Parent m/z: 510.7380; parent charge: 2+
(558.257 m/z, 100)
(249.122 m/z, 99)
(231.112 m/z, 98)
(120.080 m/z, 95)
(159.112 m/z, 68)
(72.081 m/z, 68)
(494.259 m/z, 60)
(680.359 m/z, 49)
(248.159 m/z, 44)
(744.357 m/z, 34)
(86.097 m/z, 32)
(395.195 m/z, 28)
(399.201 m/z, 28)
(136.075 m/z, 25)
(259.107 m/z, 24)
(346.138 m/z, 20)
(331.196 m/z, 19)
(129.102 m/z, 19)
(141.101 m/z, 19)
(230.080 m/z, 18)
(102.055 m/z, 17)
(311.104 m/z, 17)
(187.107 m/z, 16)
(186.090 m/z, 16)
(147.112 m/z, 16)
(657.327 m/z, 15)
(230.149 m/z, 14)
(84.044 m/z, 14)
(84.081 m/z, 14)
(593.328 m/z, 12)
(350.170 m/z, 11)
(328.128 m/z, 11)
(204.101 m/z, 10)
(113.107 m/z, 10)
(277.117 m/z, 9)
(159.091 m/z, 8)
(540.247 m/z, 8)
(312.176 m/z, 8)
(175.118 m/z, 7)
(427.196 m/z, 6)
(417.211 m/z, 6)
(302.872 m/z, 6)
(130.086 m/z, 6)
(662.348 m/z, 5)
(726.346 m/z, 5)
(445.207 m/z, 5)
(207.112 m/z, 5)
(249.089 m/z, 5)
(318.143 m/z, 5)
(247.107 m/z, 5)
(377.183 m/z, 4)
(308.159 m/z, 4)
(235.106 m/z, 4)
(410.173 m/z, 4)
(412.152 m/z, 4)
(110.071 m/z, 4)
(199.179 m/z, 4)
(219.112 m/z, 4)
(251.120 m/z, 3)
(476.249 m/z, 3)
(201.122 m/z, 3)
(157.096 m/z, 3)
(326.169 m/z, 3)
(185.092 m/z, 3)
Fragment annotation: y1 (147.112), y2 (248.159), y3 (395.195), y4 (558.257), y5 (657.327), y6 (744.357), b2 (277.117), y1-H2O (129.102), y1-NH3 (130.086), y2-H2O (230.149), y3-CH4SO (331.196), y3-H2O (377.183), y4-CH4SO (494.259), y4-H2O (540.247), y5-CH4SO (593.328), y6-CH4SO (680.359), y6-H2O (726.346), b2-H2O (259.107), b3-H2O (346.138), b4-H2O (445.207), a1 (102.055), a2 (249.122), internal SV-CO (159.112), internal SV (187.107), internal FS-CO (207.112), internal FS (235.106), internal M[Oxidation]T (249.089), internal YM[Oxidation] (311.104), internal SVY (350.170), internal VYM[Oxidation] (410.173), internal YM[Oxidation]T (412.152), imm. V (72.081), imm. E-H2O (84.044), imm. K-NH3 (84.081), imm. F (120.080), imm. Y (136.075)
Call: EFSVYM[Oxidation]TK
Certainty: 99%
Chemical formula: C46H69N9O15S
Explained intensity: 74%
Backbone bonds with an ion: 6 of 7
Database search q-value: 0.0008
Organism: Mus musculus
Order not shown by the fragments: E1-F2

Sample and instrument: The sample was taken from Mus musculus. The sample: genotype: wild type; treatment: anti-DBT antibody pull-down. The sample was digested using trypsin. Data were collected with HCD fragmentation on Q Exactive.